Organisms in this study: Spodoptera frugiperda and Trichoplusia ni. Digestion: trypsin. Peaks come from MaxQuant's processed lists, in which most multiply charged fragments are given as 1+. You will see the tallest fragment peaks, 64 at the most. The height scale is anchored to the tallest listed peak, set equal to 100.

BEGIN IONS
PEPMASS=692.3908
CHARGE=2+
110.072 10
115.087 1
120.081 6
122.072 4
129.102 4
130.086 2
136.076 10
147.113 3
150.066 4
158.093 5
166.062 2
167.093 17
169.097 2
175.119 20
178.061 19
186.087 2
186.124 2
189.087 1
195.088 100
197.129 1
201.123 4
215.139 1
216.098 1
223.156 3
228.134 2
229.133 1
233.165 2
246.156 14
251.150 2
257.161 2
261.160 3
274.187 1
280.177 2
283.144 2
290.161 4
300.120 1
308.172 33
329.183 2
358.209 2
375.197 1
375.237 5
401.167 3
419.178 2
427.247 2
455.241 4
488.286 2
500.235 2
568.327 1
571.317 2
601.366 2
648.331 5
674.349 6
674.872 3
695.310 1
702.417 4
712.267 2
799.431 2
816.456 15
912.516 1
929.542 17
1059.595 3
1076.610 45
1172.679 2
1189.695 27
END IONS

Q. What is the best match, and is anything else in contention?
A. {"GHIFLNTLLEAR": "99%"}

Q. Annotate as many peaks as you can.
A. 175.119 y1 +R; 246.156 y2 +A; 375.197 y3 +E; 488.286 y4 +L; 601.366 y5 +L; 702.417 y6 +T; 816.456 y7 +N; 929.542 y8 +L; 1076.610 y9 +F; 1189.695 y10 +I; 195.088 b2 +GH; 308.172 b3 +I; 455.241 b4 +F; 568.327 b5 +L; 158.093 y1-NH3; 799.431 y7-NH3; 912.516 y8-NH3; 1172.679 y10-NH3; 290.161 b3-H2O; 167.093 a2; 280.177 a3; 427.247 a4; 197.129 internal TL-H2O; 215.139 internal TL; 216.098 internal NT; 223.156 internal HI-CO; 228.134 internal LN; 233.165 internal IF-CO; 251.150 internal HI; 261.160 internal IF; 329.183 internal LNT; 110.072 immonium H; 120.081 immonium F

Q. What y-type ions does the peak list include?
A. y1, y2, y3, y4, y5, y6, y7, y8, y9 and y10.